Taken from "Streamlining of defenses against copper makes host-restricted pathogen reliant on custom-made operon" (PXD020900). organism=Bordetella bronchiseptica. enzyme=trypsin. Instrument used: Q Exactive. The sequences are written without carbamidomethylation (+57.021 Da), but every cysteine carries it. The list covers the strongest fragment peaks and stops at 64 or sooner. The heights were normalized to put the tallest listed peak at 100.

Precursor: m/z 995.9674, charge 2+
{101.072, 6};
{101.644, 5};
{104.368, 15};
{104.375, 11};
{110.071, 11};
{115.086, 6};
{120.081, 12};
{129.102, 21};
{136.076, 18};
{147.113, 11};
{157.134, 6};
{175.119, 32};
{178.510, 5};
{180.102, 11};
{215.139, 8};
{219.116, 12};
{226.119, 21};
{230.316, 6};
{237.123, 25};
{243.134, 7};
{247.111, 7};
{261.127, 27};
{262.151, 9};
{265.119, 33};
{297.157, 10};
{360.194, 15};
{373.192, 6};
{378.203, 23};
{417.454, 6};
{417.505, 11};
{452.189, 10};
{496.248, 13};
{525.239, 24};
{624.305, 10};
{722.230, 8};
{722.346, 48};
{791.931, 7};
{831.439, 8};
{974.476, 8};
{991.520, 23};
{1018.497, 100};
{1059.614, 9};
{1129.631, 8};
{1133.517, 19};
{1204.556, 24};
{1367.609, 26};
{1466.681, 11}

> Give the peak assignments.
175.119 = y_1 +R, 262.151 = y_2 +S, 496.248 = y_4 +AY, 722.346 = y_6 +PE, 1018.497 = y_9 +PAQ, 1133.517 = y_10 +D, 1204.556 = y_11 +A, 1367.609 = y_12 +Y, 1466.681 = y_13 +V, 265.119 = b_2 +TY, 378.203 = b_3 +L, 525.239 = b_4 +M[Oxidation], 624.305 = b_5 +V, 247.111 = b_2-H2O, 360.194 = b_3-H2O, 237.123 = a_2, 226.119 = int(QP), 261.127 = int(LM[Oxidation]), 297.157 = int(PAQ), 101.072 = Q immonium, 136.076 = Y immonium

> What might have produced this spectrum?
{"TYLM[Oxidation]VYADPAQPEAYSR": "99%"}